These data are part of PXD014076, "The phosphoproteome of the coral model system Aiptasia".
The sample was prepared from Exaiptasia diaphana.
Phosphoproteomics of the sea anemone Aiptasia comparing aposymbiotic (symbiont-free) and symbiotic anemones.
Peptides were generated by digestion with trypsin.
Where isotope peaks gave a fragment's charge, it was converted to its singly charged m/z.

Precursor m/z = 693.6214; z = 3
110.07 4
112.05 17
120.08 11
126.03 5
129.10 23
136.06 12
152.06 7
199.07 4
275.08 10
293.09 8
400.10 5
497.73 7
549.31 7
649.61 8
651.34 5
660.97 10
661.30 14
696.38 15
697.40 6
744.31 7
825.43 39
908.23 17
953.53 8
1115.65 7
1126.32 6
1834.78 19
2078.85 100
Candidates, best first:
- DEHS[+79.9663]DDEFAKEFFNLR	90%
Modified residues: phosphorylation on S4 | Error: +0.2 ppm | Explained intensity: 62% | Residues whose order the peaks leave open: D1-E2, H3-E7, F8-A9, F13-R16
Fragment ions:
110.07 4 Imm-H
112.05 17 ?
120.08 11 Imm-F
126.03 5 ?
129.10 23 ?
136.06 12 ?
152.06 7 ?
199.07 4 ?
275.08 10 ?
293.09 8 ?
400.10 5 ?
497.73 7 ?
549.31 7 y4
649.61 8 ?
651.34 5 ?
660.97 10 parent-H3PO4 3+
661.30 14 ?
696.38 15 y5
697.40 6 ?
744.31 7 ?
825.43 39 y6
908.23 17 b7
953.53 8 y7
1115.65 7 ?
1126.32 6 b9
1834.78 19 y14
2078.85 100 parent